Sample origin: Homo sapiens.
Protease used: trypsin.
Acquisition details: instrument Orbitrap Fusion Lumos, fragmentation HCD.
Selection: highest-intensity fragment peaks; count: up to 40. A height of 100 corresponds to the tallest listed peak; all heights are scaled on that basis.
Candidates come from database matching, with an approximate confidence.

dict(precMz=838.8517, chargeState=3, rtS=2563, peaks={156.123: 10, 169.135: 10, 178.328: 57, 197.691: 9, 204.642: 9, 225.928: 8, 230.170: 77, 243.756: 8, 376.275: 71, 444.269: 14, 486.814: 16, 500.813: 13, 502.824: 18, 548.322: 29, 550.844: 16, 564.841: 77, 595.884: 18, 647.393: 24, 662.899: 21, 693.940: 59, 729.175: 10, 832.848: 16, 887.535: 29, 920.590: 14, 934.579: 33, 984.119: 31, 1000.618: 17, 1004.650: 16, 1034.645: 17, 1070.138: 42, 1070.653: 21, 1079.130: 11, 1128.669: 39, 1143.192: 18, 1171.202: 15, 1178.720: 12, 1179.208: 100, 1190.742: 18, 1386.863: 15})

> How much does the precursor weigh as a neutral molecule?
Neutral mass: 2513.533 Da; formula: (m/z − 1.00728) × 3.

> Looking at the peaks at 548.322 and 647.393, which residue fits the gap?
With a residue mass of 99.068, valine (V) matches the gap of 99.071.

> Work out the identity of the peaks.
mz,ion
376.275,y1 +K[+229.1629]
548.322,y3 +GD
647.393,y4 +V
1004.650,y5 +K[+229.1629]
502.824,y5++
1190.742,y7 +SV
595.884,y7++
1386.863,y9 +PV
693.940,y9++
887.535,b5
444.269,b5++
1000.618,b6 +I
500.813,b6++
1128.669,b7 +Q
564.841,b7++
662.899,b9++ +PV
934.579,b12++ +SVK[+229.1629]
984.119,b13++ +V
1070.138,b15++ +GD
832.848,precursor-H2O+++
230.170,cleaved tag

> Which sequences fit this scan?
[+229.1629]-GK[+229.1629]GGEIQPVSVK[+229.1629]VGDK[+229.1629] (prob. 0.99)